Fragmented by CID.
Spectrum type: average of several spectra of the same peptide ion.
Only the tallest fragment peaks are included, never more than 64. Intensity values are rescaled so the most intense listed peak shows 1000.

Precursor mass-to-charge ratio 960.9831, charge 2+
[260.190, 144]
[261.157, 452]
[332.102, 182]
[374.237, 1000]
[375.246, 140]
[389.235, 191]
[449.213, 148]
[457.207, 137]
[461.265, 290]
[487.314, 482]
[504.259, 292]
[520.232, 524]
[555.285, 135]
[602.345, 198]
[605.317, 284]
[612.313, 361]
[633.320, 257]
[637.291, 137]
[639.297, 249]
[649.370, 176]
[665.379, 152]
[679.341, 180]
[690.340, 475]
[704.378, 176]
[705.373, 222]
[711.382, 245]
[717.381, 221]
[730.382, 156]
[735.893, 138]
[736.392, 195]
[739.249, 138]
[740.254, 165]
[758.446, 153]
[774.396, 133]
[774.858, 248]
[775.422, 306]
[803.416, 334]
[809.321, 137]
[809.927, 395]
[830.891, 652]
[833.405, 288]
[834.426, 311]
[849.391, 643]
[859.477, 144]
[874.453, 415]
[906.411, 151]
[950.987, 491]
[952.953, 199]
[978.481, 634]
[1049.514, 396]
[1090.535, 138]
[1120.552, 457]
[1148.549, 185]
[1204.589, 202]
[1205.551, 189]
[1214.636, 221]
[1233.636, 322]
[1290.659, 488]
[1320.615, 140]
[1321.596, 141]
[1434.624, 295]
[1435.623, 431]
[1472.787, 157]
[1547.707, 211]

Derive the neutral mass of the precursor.
In daltons, 1919.952, from (m/z − 1.00728) × 2.

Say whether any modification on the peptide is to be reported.
No, none to report.

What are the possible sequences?
FLIIDDGWQETVDEIK
Confidence in the match: 0.99

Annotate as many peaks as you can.
260.190 = y2; 389.235 = y3; 504.259 = y4; 704.378 = y6; 833.405 = y7; 1204.589 = y10; 1434.624 = y12; 1547.707 = y13; 830.891 = y14^2+; 261.157 = b2; 374.237 = b3; 487.314 = b4; 602.345 = b5; 717.381 = b6; 774.396 = b7; 375.246 = b3 13C; 1435.623 = y12 13C

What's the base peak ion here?
Ion b3 is the peak at m/z 374.237: the first 3 residues (FLI), charge 1+.

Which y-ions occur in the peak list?
y2, y3, y4, y6, y7, y10, y12, y13 and y14.